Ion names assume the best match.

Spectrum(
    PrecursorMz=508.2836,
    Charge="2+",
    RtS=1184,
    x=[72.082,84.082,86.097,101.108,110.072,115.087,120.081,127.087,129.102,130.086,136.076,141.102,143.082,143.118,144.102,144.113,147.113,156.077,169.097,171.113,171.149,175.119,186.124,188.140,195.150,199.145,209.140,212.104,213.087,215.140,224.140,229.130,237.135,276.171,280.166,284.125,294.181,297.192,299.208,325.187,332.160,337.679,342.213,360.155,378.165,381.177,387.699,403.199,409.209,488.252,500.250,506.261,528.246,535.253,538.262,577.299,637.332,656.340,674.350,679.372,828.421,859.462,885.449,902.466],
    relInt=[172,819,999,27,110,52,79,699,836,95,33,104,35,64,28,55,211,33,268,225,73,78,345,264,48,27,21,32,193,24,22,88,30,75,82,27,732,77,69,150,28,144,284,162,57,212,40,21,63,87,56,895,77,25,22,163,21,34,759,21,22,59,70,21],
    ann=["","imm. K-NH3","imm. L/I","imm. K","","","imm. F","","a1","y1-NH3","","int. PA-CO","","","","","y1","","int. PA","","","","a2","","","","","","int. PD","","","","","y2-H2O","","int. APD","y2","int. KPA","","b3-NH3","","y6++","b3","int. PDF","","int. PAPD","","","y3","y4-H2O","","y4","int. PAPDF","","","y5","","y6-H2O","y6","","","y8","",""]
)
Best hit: (carb)-IGKPAPDFK
Certainty: more likely than not
Competing matches: IGK(carb)PAPDFK (less likely)
Protein match: Peroxiredoxin-2 (PRDX2, P32119) | Residues: 8-16 | Precursor neutral mass: 1014.553 Da

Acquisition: Source organism: Homo sapiens. The sample: material: lung tissue; clinical group: adjacent non-tumor lung; method: label-free LC-MS/MS, Q Exactive, basic reversed-phase fractionation; fraction: bRPLC fraction 09. Peptides were generated by digestion with trypsin. MS2 fragmentation method: HCD.